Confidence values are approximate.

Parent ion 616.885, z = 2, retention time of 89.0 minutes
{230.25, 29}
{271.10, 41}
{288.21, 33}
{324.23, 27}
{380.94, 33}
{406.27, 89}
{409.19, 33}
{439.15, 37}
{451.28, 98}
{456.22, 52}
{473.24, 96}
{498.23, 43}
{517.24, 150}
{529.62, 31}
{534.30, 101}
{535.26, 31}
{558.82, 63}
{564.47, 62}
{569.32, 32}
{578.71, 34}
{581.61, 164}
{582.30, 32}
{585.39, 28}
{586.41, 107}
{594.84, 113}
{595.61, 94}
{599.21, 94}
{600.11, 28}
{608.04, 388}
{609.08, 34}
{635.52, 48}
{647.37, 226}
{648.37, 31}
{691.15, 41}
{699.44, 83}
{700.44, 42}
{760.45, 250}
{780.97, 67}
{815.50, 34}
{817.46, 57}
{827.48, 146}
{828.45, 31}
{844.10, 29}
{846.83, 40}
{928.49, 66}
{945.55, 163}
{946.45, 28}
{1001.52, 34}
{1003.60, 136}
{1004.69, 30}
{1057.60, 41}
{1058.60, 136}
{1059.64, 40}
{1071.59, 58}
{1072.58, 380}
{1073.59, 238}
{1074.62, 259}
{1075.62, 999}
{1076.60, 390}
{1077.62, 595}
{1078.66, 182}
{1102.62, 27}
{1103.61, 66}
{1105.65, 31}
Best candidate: (tmtpro)-TQLLGQLR (99%)
Modified residues: a TMTpro tag on the N-terminus
Molecular formula: C48[13C]7H98N14[15N]2O15
Intensity explained: 33%
Cleavages seen: 7 of 7
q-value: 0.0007
Species: Homo sapiens
Precursor neutral mass: 1231.755 Da
Order not shown by the fragments: none
Fragment ions: y2-NH3 (271.10), y2 (288.21), b1 (406.27), y4-NH3 (456.22), y4 (473.24), b2-NH3 (517.24), b2 (534.30), b2 isotope (535.26), y5-NH3 (569.32), y5 (586.41), precursor-H2O^2+ (608.04), b3 (647.37), b3 isotope (648.37), y6 (699.44), y6 isotope (700.44), b4 (760.45), b5 (817.46), y7 (827.48), y7 isotope (828.45), b6-NH3 (928.49), b6 (945.55), b6 isotope (946.45), b7 (1058.60), b7 isotope (1059.64)

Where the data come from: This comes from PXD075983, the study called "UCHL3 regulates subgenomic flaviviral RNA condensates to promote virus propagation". Organism: Homo sapiens. The sample: strain: HEK293; material: streptavidin pulldown of cell lysate; extract: biotinylated proteins (BASU proximity labelling, streptavidin enrichment); mixed conditions: ZIKV sfRNA-BoxB or control RNA motif, Zika virus or mock infection. The peptides result from digestion with trypsin. MS/MS on Q Exactive HF, fragmentation by CID. Low-resolution MS/MS; allow 0.5 m/z on fragment masses.